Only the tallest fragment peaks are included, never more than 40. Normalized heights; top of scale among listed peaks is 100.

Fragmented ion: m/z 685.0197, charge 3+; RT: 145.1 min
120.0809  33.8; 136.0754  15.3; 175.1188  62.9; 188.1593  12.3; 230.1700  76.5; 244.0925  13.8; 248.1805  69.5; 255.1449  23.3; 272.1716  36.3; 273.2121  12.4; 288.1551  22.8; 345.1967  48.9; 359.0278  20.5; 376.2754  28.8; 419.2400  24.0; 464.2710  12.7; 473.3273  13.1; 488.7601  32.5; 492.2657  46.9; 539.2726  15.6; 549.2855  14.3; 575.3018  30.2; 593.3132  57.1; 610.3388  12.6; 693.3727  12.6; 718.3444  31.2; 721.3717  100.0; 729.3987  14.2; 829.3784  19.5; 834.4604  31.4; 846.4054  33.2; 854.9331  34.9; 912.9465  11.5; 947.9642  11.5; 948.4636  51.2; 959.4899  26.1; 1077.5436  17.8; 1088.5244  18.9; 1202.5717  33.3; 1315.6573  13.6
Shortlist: {"[+229.1629]-DFTQLNELQC[+57.0215]RFPR": "high"}
Modified residues: a TMT 6/10/11-plex tag on the N-terminus and carbamidomethylation on C10; Chemical formula: C87[13C]4H142N25[15N]O26S; Theoretical neutral mass: 2052.0414 Da; Precursor mass error: -2.0 ppm; Matched intensity: 71%; Cleavages seen: 9 of 13; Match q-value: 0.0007; From protein: Glutathione peroxidase 2 (GPX2, P18283); Residues: 46-59; Organism: Homo sapiens; Order not fixed by the main ion series: N6-E7, L8-R11
Explained peaks:
- imm(F), 120.08
- y1, 175.12
- cleaved tag, 230.17
- internal NE, 244.09
- y2-NH3, 255.14
- y2, 272.17
- b1, 345.20
- y3, 419.24
- a2, 464.27
- y7 2+, 488.76
- b2, 492.27
- b3-H2O, 575.30
- b3, 593.31
- a4, 693.37
- y5-NH3, 718.34
- b4, 721.37
- b5, 834.46
- y6-NH3, 846.41
- y13 2+, 854.93
- y7-NH3, 959.49
- b7, 1077.54
- y8-NH3, 1088.52
- y9-NH3, 1202.57
- y10-NH3, 1315.66

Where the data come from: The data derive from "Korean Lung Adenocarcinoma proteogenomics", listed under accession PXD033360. The sample under study is from Homo sapiens. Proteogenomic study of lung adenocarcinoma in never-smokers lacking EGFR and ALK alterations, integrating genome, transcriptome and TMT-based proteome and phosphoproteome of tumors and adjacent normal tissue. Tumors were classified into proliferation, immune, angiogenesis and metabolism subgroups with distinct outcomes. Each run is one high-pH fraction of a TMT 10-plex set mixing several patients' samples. Proteins were subjected to digestion with trypsin. Fragmentation by HCD; spectra measured on Q Exactive.